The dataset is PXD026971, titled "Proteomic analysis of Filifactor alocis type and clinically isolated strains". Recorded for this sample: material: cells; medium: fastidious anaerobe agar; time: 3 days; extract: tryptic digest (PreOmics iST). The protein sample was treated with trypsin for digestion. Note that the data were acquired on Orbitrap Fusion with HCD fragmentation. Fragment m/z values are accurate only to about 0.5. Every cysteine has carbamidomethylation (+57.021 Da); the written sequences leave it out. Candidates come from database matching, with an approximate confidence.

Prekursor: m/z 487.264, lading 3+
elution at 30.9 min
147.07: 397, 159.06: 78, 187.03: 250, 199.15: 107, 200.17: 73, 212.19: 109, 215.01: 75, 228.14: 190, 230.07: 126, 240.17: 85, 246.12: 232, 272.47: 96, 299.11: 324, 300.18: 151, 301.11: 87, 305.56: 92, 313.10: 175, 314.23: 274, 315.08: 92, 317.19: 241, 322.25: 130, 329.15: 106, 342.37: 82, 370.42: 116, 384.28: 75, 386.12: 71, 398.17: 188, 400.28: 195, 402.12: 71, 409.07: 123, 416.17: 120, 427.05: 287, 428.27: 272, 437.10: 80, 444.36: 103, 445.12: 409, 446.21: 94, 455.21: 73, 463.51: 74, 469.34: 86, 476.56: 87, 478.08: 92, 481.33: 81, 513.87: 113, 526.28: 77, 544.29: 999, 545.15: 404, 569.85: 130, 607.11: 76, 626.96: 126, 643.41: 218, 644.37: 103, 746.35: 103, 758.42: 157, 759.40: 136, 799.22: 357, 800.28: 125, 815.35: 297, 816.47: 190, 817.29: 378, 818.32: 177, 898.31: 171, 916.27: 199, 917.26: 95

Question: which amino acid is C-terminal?
K = lysine.

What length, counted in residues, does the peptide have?
Number of residues: 15.

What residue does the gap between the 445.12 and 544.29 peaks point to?
The gap is 99.17, which matches valine (V), residue mass 99.07.

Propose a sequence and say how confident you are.
TKGEAGTGDVVQAVK
ID confidence: very strong
Other candidates: -

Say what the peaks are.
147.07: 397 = y1, 159.06: 78 = y3^2+, 187.03: 250 = ?, 199.15: 107 = ?, 200.17: 73 = ?, 212.19: 109 = ?, 215.01: 75 = ?, 228.14: 190 = y2-18, 230.07: 126 = b2, 240.17: 85 = ?, 246.12: 232 = y2, 272.47: 96 = ?, 299.11: 324 = y3-18, 300.18: 151 = ?, 301.11: 87 = ?, 305.56: 92 = ?, 313.10: 175 = ?, 314.23: 274 = b7-18^2+, 315.08: 92 = ?, 317.19: 241 = y3, 322.25: 130 = y6^2+, 329.15: 106 = ?, 342.37: 82 = ?, 370.42: 116 = ?, 384.28: 75 = ?, 386.12: 71 = ?, 398.17: 188 = b4-18, 400.28: 195 = ?, 402.12: 71 = ?, 409.07: 123 = b9^2+, 416.17: 120 = b4, 427.05: 287 = ?, 428.27: 272 = ?, 437.10: 80 = ?, 444.36: 103 = ?, 445.12: 409 = y4, 446.21: 94 = y4 isotope, 455.21: 73 = ?, 463.51: 74 = ?, 469.34: 86 = ?, 476.56: 87 = ?, 478.08: 92 = ?, 481.33: 81 = prec-18^3+, 513.87: 113 = ?, 526.28: 77 = ?, 544.29: 999 = y5, 545.15: 404 = y5 isotope, 569.85: 130 = ?, 607.11: 76 = ?, 626.96: 126 = ?, 643.41: 218 = y6, 644.37: 103 = y6 isotope, 746.35: 103 = ?, 758.42: 157 = y7, 759.40: 136 = ?, 799.22: 357 = ?, 800.28: 125 = ?, 815.35: 297 = y8, 816.47: 190 = y8 isotope, 817.29: 378 = b9, 818.32: 177 = b9 isotope, 898.31: 171 = ?, 916.27: 199 = ?, 917.26: 95 = ?

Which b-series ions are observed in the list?
b2, b4 and b9.

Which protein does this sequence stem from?
Pyridoxal 5'-phosphate synthase subunit PdxS (pdxS, D6GQ83), residues 137 to 151.

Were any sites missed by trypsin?
Cleavage was missed after K2, for a total of 1.

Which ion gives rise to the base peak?
m/z 544.29 is y5: the last 5 residues (VQAVK), charge 1+.